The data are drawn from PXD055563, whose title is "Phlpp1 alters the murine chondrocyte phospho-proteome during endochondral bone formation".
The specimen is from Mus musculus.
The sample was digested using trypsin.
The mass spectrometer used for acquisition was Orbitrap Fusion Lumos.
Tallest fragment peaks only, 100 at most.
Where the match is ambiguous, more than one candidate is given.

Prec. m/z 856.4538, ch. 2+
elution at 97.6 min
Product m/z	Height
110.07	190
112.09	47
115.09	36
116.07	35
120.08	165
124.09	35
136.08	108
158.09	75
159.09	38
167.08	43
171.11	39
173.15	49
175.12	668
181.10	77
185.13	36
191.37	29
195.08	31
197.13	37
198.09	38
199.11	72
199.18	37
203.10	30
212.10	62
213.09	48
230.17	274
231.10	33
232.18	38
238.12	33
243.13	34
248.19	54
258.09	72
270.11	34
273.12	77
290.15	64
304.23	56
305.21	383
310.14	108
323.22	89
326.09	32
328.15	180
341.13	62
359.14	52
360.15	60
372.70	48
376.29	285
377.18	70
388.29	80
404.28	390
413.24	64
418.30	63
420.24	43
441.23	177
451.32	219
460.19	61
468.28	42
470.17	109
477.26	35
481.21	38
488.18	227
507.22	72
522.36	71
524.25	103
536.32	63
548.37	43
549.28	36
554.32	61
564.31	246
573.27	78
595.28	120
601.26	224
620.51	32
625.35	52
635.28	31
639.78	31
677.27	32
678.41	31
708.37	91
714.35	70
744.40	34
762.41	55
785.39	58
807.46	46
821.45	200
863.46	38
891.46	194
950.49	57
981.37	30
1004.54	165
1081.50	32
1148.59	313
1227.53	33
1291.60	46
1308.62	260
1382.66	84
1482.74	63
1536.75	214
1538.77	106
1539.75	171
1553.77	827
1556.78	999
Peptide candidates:
1) (tmtpro)-VC(cam)PTEIIAFSDR (confidence 99%)
Elemental formula: C69[13C]7H123N17[15N]2O23S
Calculated monoisotopic mass: 1710.8935 Da
Mass error: -0.3 ppm
Backbone bonds with an ion: 10 of 11
Protein: Peroxiredoxin-1 (Prdx1, P35700)
Protein positions: 51-62
Organism: Mus musculus
Measured neutral mass: 1710.893 Da
Matched peaks:
- 112.09: R-NH3 immonium
- 120.08: F immonium
- 158.09: y1-NH3
- 175.12: y1
- 273.12: y2-NH3
- 290.15: y2
- 305.21: intact tag
- 310.14: internal PTE-H2O
- 328.15: internal PTE
- 341.13: internal C(cam)PT-H2O
- 359.14: internal C(cam)PT
- 360.15: y3-NH3
- 376.29: a1
- 377.18: y3
- 404.28: b1
- 441.23: internal PTEI
- 488.18: internal C(cam)PTE
- 507.22: y4-NH3
- 524.25: y4
- 536.32: a2
- 554.32: internal PTEII
- 564.31: b2
- 595.28: y5
- 625.35: internal PTEIIA
- 708.37: y6
- 744.40: b4-H2O
- 762.41: b4
- 821.45: y7
- 863.46: a5
- 891.46: b5
- 950.49: y8
- 1004.54: b6
- 1148.59: y10
- 1291.60: y11-NH3
- 1308.62: y11